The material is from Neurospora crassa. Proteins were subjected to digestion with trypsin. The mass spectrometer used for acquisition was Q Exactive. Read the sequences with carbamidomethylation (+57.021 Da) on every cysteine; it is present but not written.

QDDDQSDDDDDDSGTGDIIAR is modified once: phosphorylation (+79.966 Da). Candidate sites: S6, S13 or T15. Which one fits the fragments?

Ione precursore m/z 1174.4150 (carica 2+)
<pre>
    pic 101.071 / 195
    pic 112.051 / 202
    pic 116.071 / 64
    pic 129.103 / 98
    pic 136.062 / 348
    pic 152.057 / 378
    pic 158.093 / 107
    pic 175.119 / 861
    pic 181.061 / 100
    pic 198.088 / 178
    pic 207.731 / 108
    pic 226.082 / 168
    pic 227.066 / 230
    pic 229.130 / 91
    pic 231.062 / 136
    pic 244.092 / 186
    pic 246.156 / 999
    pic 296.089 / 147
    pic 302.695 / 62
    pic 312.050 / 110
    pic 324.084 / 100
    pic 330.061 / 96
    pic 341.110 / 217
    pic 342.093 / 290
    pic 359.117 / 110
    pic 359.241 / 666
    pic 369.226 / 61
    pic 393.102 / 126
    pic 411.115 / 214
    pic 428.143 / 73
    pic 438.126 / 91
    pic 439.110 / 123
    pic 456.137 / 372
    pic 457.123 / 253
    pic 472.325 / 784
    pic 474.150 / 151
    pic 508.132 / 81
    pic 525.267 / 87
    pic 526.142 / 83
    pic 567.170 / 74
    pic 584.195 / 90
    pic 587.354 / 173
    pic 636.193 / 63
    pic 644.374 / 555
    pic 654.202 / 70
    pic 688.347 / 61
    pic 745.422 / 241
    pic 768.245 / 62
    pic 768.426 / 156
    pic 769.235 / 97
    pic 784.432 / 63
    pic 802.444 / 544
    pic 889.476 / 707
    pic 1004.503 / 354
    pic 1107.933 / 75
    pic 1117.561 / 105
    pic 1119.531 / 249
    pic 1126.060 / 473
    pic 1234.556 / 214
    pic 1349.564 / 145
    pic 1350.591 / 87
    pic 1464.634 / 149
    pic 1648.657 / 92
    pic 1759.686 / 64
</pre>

Judged by y_9 at 889.476, y_10 at 1004.503 and y_11 at 1119.531, the fit is to S6 and not to S13. Take y_8 at 802.444, y_9 at 889.476 and y_10 at 1004.503: this evidence fits S6 and not T15. The site is S6, and the peptide is written QDDDQS(+79.97)DDDDDDSGTGDIIAR.

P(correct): 0.99
Interpreted peaks: 101.071 [a_1] | 158.093 [y_1-NH3] | 175.119 [y_1] | 226.082 [b_2-H2O] | 227.066 [b_2-NH3] | 229.130 [y_2-NH3] | 231.062 [int. DD] | 244.092 [b_2] | 246.156 [y_2] | 341.110 [b_3-H2O] | 342.093 [b_3-NH3] | 359.117 [b_3] | 359.241 [y_3] | 456.137 [b_4-H2O] | 457.123 [b_4-NH3] | 472.325 [y_4] | 474.150 [b_4] | 584.195 [b_5-H2O] | 587.354 [y_5] | 644.374 [y_6] | 745.422 [y_7] | 784.432 [y_8-H2O] | 802.444 [y_8] | 889.476 [y_9] | 1004.503 [y_10] | 1119.531 [y_11] | 1234.556 [y_12] | 1648.657 [y_16-H3PO4]